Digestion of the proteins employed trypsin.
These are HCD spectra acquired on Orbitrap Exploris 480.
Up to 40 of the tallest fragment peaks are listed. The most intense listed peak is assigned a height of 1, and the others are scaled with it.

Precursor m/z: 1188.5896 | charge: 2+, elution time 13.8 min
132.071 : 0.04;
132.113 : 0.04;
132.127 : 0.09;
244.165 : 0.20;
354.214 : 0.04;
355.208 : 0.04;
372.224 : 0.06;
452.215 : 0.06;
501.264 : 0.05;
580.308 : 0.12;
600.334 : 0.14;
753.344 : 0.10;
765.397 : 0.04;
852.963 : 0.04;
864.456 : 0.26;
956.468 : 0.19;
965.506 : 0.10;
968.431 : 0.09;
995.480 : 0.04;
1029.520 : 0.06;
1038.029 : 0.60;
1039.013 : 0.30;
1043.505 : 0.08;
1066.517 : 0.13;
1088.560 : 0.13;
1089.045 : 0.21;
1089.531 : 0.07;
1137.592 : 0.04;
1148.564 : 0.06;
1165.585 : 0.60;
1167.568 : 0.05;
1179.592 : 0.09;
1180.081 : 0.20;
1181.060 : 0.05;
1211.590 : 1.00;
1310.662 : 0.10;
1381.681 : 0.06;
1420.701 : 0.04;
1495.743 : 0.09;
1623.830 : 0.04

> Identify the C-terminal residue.
K = lysine.

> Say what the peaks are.
y2 +PK (244.165), y3 +Q (372.224), y4 +E (501.264), y5 +V (600.334), y9 (956.468), y10 +S (1043.505), y12 +PA (1211.590), y13 +V (1310.662), y14 +A (1381.681), y15 +N (1495.743), y16 +K (1623.830), y20 2+ (1038.029), y21 2+ +T (1088.560), b7 (753.344), b9 +KN (995.480), b10 +A (1066.517), b11 +V (1165.585), b14 +PAS (1420.701), y3-H2O (354.214), y20-NH3 2+ (1029.520), b11-NH3 (1148.564), a11 (1137.592), prec-H2O 2+ (1179.592), prec-NH3 2+ (1180.081), PPEQ internal (452.215), PPEQK internal (580.308)

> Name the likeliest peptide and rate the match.
#1 AETPPEQKNAVPASPSGDVEQPK | 99%

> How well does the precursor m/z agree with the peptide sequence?
The mass error is +1.8 ppm, as the calculated m/z is 1188.5875.